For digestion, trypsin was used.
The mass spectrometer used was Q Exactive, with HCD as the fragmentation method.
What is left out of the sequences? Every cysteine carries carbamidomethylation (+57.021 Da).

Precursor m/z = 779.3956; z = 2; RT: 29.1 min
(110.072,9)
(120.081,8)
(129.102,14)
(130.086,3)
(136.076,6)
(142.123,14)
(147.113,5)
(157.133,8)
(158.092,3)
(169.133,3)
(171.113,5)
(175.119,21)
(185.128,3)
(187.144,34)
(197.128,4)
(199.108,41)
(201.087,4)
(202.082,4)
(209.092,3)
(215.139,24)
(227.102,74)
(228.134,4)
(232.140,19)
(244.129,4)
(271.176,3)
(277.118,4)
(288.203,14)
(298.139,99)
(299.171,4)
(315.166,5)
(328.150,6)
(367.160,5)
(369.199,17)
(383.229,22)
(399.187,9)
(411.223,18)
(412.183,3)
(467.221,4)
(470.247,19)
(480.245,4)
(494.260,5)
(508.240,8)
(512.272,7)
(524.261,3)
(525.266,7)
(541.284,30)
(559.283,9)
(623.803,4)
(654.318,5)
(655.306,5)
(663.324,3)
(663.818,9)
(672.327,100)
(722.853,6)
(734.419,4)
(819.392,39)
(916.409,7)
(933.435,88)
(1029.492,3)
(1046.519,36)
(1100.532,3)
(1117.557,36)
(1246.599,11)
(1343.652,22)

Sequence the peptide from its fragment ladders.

From precursor m/z 779.3956 and charge 2+, the neutral mass comes to 1556.777 Da.

y ions, from the C-terminus, starting at water plus a proton (19.018):
y1 175.119: +156.101 = R
y2 232.140: +57.021 = G
y3 369.199: +137.059 = H
y4 470.247: +101.048 = T
y5 541.284: +71.037 = A
y6 672.327: +131.043 = M
y7 819.392: +147.065 = F
y8 933.435: +114.043 = N
y9 1046.519: +113.084 = L/I
y10 1117.557: +71.038 = A
y11 1246.599: +129.042 = E
y12 1343.652: +97.053 = P
Delta mass, final y ion to intact peptide (MH+): 214.13 = a gap, perhaps L/I + T

Here is the b series, read from the N-terminus and starting from a proton (1.007):
b2 215.139: +214.132 = a gap, perhaps L/I + T
b(n) 512.272: +297.133 = an unassigned stretch

Together the steps give [214.132 Da]PEALNFMATHGR, with each open stretch written as its mass. Read L as L or I.

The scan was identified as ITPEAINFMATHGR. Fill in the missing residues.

214.132 = IT (calculated 214.132)
Total: 1556.777 Da calculated, 1556.777 Da from the precursor.

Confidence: firm
Matched peaks: y(6) = 672.327, int. PEA = 298.139, y(8) = 933.435, int. PE = 227.102, int. TP = 199.108, y(7) = 819.392, y(10) = 1117.557, y(9) = 1046.519, a(2) = 187.144, y(5) = 541.284, b(2) = 215.139, y(12) = 1343.652, y(1) = 175.119, y(2) = 232.140, y(4) = 470.247, int. PEAI = 411.223, y(3) = 369.199, y(11) = 1246.599, imm. H = 110.072, int. TPEA = 399.187, y(10)^2 = 559.283, imm. F = 120.081, int. AI-28 = 157.133, y(8)-17 = 916.409, b(5) = 512.272, int. PEAIN = 525.266, y(13)^2 = 722.853, int. TPE = 328.150, y(6)-18 = 654.318, b(5)-18 = 494.260, int. TP-28 = 171.113, int. EA = 201.087, y(8)^2 = 467.221, int. IN = 228.134, y(11)^2 = 623.803, int. AIN = 299.171, b(2)-18 = 197.128, int. AI = 185.128, y(12)-18^2 = 663.324, y(1)-17 = 158.092, y(9)-17 = 1029.492, y(5)-17 = 524.261, y(10)-17 = 1100.532, int. PE-18 = 209.092